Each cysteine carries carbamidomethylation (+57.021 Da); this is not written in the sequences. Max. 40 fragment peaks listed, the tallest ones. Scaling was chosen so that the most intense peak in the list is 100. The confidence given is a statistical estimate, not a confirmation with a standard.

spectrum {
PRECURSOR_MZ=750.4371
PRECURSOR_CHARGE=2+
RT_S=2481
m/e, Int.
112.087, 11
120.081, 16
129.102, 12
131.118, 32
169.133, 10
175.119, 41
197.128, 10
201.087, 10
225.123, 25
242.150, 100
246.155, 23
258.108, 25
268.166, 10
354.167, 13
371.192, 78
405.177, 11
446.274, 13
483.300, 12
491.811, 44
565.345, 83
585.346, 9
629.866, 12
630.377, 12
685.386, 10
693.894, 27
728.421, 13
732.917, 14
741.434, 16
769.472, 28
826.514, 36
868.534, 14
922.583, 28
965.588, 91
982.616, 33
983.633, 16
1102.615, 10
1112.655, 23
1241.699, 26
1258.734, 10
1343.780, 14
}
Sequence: LQEFPVAIRTLGR
Confidence: 99%
Not ruled out: -
Mods: none; Formula: C68H114N20O18; Monoisotopic mass: 1498.8620 Da; Precursor error: -1.6 ppm; Intensity explained: 79%; Neutral mass: 1498.860 Da
Assigned peaks:
- 175.119: y1
- 446.274: y4
- 982.616: y9
- 491.811: y9 2+
- 565.345: y10 2+
- 1258.734: y11
- 629.866: y11 2+
- 693.894: y12 2+
- 242.150: b2
- 371.192: b3
- 585.346: y5-NH3
- 769.472: y7-NH3
- 868.534: y8-NH3
- 965.588: y9-NH3
- 483.300: y9-NH3 2+
- 1112.655: y10-NH3
- 1241.699: y11-NH3
- 685.386: y12-NH3 2+
- 225.123: b2-NH3
- 354.167: b3-NH3
- 741.434: parent-H2O 2+
- 169.133: internal-PV-CO
- 197.128: internal-PV
- 258.108: internal-QE
- 268.166: internal-PVA
- 405.177: internal-QEF
- 112.087: immonium R-NH3
- 120.081: immonium F

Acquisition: Sample details: run type: standard. The spectra were recorded with HCD fragmentation. These are synthetic peptides, not a digest.